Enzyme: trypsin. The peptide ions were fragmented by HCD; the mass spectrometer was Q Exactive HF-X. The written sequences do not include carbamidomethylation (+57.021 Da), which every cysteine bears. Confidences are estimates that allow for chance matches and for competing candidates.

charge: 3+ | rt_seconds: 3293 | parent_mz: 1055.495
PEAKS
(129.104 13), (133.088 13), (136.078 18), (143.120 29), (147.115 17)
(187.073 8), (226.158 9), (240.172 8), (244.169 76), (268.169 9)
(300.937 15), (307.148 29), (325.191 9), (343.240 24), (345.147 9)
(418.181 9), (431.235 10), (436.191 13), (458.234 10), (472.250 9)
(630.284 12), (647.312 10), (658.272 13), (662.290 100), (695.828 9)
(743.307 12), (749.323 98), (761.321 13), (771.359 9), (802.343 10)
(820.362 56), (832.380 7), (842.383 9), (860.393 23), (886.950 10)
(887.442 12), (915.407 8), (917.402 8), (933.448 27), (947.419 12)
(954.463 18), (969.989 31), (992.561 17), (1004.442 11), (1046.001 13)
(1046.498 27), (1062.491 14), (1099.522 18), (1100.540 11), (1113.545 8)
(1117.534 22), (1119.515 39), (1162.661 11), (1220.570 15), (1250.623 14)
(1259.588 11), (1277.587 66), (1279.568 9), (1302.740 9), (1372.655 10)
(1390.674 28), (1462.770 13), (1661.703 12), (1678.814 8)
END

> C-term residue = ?
K (lysine).

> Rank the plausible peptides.
* GVSVECEVGSIGGEEDGIIGTGELASPEECK | 99%

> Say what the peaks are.
147.115: y1 | 307.148: y2 | 436.191: y3 | 662.290: y5 | 749.323: y6 | 820.362: y7 | 933.448: y8 | 1062.491: y9 | 1119.515: y10 | 1220.570: y11 | 1277.587: y12 | 1390.674: y13 | 472.250: b5 | 761.321: b7 | 860.393: b8 | 1004.442: b10 | 1117.534: b11 | 1661.703: b17 | 418.181: y3-H2O | 802.343: y7-H2O | 1259.588: y12-H2O | 630.284: y12-H2O^2 | 1372.655: y13-H2O | 325.191: b4-H2O | 743.307: b7-H2O | 842.383: b8-H2O | 1099.522: b11-H2O | 129.104: a2 | 187.073: GE internal | 345.147: GTGE internal